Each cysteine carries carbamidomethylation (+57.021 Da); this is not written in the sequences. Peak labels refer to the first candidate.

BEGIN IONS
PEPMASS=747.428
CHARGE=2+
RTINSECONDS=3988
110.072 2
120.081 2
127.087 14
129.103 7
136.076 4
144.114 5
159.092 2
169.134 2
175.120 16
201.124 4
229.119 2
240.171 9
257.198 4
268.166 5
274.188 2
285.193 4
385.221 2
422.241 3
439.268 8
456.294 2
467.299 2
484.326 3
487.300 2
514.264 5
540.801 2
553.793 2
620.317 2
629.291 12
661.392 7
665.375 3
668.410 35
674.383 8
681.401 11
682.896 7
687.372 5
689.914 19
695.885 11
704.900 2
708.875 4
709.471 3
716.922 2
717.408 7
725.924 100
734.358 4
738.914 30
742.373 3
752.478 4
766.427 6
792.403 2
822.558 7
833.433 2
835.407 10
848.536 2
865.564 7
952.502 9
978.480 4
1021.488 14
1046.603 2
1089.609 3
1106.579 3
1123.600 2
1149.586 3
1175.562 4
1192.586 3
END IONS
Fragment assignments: y1 at 175.120; a2 at 201.124; b2 at 229.119; b3 at 385.221; y4-NH3 at 467.299; y4 at 484.326; b4 at 514.264; b5 at 629.291; y11-NH3(2+) at 681.401; y11(2+) at 689.914; precursor-NH3(2+) at 738.914; b6 at 742.373; y6 at 752.478; y7-NH3 at 848.536; y7 at 865.564
ID: DLREDLPK[Carbamyl]PVLR (probable)
Formula: C65H112N20O20
Calculated mass: 1492.8362 Da
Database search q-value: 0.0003
Source protein: 30S ribosomal protein S1 (rpsA, A0A2L1CCN8)
Protein positions: 618-629
Protein's organism: Methanococcus maripaludis
Observed mass: 1492.841 Da
Order not fixed by the main ion series: P7-K8, P9-L11

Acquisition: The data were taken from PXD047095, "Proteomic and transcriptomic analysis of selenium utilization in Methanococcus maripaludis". Source organism: Methanococcus maripaludis. Cell pellets lysed in urea/thiourea, reduced with DTT, alkylated with iodoacetamide, trypsin digested, ZipTip C18 desalted; nanoLC on Acclaim PepMap C18 with label-free DDA on a Q Exactive HF via NanoMate. Conditions of this sample: strain: JJ (DSM 2067); genome: CP026606; material: cells; medium: McSe medium. Digestion: trypsin. The fragments were produced by HCD.